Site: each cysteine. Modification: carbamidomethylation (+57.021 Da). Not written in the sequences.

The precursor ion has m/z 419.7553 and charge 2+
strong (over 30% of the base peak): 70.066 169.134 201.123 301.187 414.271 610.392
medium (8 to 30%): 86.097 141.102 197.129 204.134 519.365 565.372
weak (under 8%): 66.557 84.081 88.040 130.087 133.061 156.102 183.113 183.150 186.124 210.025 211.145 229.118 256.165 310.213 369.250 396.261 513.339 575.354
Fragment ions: y4 414.271 | y5 513.339 | b2 197.129 | y4-H2O 396.261 | a2 169.134 | imm P 70.066 | imm K-NH3 84.081
Sequence: VPEVPKVA
Posterior probability: 0.70
Close rivals: other [0.30]

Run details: Organism(s): Homo sapiens. Experimental condition: material: eccrine sweat; clinical group: healthy. enzyme=trypsin. The instrument was Q Exactive Plus. These are deconvoluted peaks, so an ion of higher charge, the precursor included, can appear at its 1+ m/z.